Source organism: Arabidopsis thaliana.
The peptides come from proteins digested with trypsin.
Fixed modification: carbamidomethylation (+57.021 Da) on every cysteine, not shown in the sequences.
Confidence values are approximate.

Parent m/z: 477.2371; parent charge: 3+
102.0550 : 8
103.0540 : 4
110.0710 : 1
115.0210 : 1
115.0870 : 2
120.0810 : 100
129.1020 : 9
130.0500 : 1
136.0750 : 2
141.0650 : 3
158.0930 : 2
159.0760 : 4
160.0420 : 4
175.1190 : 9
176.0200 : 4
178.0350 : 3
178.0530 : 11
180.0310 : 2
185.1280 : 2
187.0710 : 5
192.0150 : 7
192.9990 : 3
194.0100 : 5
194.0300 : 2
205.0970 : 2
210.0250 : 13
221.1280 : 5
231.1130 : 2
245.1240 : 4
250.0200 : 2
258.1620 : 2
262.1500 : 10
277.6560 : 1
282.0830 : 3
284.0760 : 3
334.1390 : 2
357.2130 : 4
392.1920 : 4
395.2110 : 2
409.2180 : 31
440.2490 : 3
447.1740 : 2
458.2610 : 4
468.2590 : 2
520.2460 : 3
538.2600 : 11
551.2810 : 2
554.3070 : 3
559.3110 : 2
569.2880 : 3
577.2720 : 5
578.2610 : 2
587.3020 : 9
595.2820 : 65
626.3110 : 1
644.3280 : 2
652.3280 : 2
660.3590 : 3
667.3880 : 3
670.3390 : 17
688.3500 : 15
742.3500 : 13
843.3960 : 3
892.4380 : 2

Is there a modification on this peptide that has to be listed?
No reportable modification.

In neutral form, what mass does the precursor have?
Evaluating 3 × (m/z − 1.00728) gives 1428.689 Da.

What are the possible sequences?
KLDTETFGEFSR, probability 0.99

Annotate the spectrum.
y1: 175.1190
y2: 262.1500
y3: 409.2180
y4: 538.2600
y5: 595.2820
y6: 742.3500
y7: 843.3960
b3: 357.2130
b4: 458.2610
b5: 587.3020
b6: 688.3500
b8: 892.4380
y1-NH3: 158.0930
y2-NH3: 245.1240
y3-NH3: 392.1920
y4-H2O: 520.2460
y5-H2O: 577.2720
y5-NH3: 578.2610
b4-H2O: 440.2490
b5-H2O: 569.2880
b6-H2O: 670.3390
a5: 559.3110
a6: 660.3590
internal GE-CO: 159.0760
internal GE: 187.0710
internal FG: 205.0970
internal FGE: 334.1390
internal DTET: 447.1740
Imm-E: 102.0550
Imm-F: 120.0810

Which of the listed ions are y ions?
y1, y2, y3, y4, y5, y6 and y7.

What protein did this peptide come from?
Protein decapping 5 (DCP5, Q9C658), residues 544 to 555; it is shared, with other genes numbering 1.

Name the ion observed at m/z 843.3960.
At m/z 843.3960: y7, corresponding to the last 7 residues (TFGEFSR), charge 1+.